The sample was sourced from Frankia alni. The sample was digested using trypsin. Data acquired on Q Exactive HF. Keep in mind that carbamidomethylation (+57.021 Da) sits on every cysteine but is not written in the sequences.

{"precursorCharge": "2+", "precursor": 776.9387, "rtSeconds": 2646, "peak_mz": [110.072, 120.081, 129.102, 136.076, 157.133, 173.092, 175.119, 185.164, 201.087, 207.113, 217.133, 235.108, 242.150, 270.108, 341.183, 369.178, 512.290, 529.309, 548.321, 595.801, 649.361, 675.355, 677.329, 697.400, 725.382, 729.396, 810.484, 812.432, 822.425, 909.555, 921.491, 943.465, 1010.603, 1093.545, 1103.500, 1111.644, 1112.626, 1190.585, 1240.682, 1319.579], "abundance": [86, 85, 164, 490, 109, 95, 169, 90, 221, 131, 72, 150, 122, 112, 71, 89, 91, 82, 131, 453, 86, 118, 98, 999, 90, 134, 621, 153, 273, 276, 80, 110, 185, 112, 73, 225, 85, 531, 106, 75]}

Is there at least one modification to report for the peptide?
Nope.

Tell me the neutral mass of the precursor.
1551.863 Da, obtained as 2 × (m/z − 1.00728).

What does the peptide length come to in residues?
Peptide length = 16 residues.

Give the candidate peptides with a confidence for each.
AIGAETTVLPAPASVR (confidence 0.99)

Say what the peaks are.
a2 157.13, internal AE-CO 173.09, y1 175.12, internal AE 201.09, b3 242.15, y5 529.31, y7 697.40, b8-H2O 725.38, y8 810.48, y9 909.56, y10 1010.60, y11 1111.64, y12 1240.68

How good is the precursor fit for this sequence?
Taking 776.9383 as the calculated m/z, the error equals +0.5 ppm.